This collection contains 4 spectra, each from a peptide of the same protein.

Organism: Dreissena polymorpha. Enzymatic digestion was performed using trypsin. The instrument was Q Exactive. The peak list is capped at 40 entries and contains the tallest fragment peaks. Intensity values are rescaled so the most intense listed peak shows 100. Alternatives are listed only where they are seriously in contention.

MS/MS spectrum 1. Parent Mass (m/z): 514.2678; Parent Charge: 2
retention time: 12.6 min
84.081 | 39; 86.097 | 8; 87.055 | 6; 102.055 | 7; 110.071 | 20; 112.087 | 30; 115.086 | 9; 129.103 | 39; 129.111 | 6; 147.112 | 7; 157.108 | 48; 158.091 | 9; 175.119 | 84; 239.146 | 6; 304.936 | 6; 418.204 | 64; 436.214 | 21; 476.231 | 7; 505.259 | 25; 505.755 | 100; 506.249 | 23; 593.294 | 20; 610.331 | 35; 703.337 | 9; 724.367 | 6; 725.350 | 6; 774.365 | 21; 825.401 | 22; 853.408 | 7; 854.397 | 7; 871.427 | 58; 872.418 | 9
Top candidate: RPAGLDNER
Confidence in the match: 99%
Explained peaks: 175.119 y1+ | 418.204 y3+ | 703.337 y6+ | 871.427 y8+ | 436.214 y8++ | 610.331 b6+ | 724.367 b7+ | 853.408 b8+ | 157.108 y1-H2O+ | 158.091 y1-NH3+ | 854.397 y8-NH3+ | 129.111 a1+ | 505.259 parent-H2O++ | 505.755 parent-NH3++ | 86.097 Imm-L/I | 87.055 Imm-N | 102.055 Imm-E | 112.087 Imm-R-NH3

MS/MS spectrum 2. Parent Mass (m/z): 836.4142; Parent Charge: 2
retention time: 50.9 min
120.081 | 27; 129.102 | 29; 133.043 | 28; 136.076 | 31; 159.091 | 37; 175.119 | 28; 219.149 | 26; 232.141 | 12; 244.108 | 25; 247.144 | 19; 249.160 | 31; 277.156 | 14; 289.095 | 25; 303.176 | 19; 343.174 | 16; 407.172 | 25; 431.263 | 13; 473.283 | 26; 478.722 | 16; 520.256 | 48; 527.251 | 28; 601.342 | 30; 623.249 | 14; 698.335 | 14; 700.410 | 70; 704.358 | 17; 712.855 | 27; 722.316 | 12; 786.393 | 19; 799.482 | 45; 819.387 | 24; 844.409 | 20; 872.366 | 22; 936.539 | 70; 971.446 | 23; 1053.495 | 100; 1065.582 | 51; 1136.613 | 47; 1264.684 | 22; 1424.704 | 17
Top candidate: YIWGVPHDASDVNAK
Confidence in the match: 99%
Explained peaks: 431.263 y4+ | 704.358 y7+ | 819.387 y8+ | 478.722 y9++ | 1053.495 y10+ | 527.251 y10++ | 698.335 y13++ | 277.156 b2+ | 520.256 b4+ | 129.102 y1-H2O+ | 249.160 a2+ | 343.174 WGV internal | 136.076 Imm-Y | 159.091 Imm-W

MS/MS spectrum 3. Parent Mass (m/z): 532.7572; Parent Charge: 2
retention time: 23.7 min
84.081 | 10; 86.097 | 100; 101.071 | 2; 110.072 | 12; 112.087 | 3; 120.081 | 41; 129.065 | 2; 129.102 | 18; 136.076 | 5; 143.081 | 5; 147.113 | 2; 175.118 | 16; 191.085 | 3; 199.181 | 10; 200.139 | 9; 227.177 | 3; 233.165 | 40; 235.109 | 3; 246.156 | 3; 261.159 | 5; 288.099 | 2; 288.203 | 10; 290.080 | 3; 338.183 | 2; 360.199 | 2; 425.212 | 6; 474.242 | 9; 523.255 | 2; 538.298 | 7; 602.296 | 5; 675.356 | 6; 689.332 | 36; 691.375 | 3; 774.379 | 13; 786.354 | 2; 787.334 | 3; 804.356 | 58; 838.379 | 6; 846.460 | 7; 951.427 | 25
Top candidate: IFDSQNNAR
Confidence in the match: 90%
Explained peaks: 175.118 y1+ | 246.156 y2+ | 360.199 y3+ | 474.242 y4+ | 602.296 y5+ | 689.332 y6+ | 804.356 y7+ | 951.427 y8+ | 261.159 b2+ | 786.354 y7-H2O+ | 787.334 y7-NH3+ | 233.165 a2+ | 86.097 Imm-L/I | 101.071 Imm-Q | 112.087 Imm-R-NH3 | 120.081 Imm-F

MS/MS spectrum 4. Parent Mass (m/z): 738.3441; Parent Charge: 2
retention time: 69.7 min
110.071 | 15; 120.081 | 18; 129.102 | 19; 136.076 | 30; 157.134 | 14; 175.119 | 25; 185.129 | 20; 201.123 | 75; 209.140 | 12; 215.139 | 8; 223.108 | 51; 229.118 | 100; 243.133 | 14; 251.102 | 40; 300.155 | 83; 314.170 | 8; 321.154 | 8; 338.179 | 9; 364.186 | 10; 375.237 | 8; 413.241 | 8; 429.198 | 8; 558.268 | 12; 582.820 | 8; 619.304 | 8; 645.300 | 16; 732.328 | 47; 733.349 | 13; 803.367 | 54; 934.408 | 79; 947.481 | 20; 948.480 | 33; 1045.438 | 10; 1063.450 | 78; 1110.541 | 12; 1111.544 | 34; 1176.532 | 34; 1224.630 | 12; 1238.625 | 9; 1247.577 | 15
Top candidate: DLALEMASSGYYR
Confidence in the match: 99%
Explained peaks: 175.119 y1+ | 338.179 y2+ | 558.268 y4+ | 645.300 y5+ | 732.328 y6+ | 803.367 y7+ | 934.408 y8+ | 1063.450 y9+ | 1176.532 y10+ | 1247.577 y11+ | 229.118 b2+ | 300.155 b3+ | 413.241 b4+ | 321.154 y2-NH3+ | 1045.438 y9-H2O+ | 201.123 a2+ | 157.134 LA-CO internal | 185.129 LA internal | 215.139 LE-CO internal | 243.133 LE internal | 314.170 ALE internal | 136.076 Imm-Y

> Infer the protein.
Protein DD3-3 (DPMN_035789, A0A9D4MAC3).

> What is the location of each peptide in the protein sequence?
IFDSQNNAR (143-151), YIWGVPHDASDVNAK (422-436), RPAGLDNER (556-564), DLALEMASSGYYR (676-688).

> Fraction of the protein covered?
They account for 46 of the protein's 757 residues (6%).